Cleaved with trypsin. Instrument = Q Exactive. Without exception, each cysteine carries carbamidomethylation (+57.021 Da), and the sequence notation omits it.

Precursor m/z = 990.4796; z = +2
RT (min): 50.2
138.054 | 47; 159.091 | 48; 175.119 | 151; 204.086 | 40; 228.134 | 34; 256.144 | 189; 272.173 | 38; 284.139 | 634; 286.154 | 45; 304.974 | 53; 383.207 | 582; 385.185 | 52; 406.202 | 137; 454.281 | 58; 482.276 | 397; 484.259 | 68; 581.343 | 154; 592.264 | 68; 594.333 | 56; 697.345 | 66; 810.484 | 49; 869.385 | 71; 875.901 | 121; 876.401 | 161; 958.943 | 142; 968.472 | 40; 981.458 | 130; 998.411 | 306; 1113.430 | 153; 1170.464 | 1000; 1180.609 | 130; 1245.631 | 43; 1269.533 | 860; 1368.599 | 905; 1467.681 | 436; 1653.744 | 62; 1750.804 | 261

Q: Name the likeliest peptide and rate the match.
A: KTPWVVVGDENYGEGSSR
ID confidence: firm

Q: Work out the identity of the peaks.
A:
ion	m/z
imm W	159.091
y1	175.119
int PW-CO	256.144
int PW	284.139
int WV	286.154
int PWV	383.207
int TPW	385.185
y4	406.202
int PWVV	482.276
int PWVVV	581.343
y6	592.264
b5-H2O	594.333
b7	810.484
y8	869.385
y16^2+	875.901
y16^2+ M+1	876.401
prec-H2O^2+	981.458
y9	998.411
y10	1113.430
y11	1170.464
y12	1269.533
y13	1368.599
y14	1467.681
y15	1653.744
y16	1750.804

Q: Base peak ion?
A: Ion y11 is the peak at m/z 1170.464: the last 11 residues (GDENYGEGSSR), charge 1+.

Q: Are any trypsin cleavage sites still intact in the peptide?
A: 1: after K1.

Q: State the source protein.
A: Aconitate hydratase, mitochondrial (DPMN_035060, A0A9D4RML8), residues 681 to 698 (other genes whose proteins hold it: 1).

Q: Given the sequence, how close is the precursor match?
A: That is an error of +3.1 ppm, since the calculated m/z is 990.4765.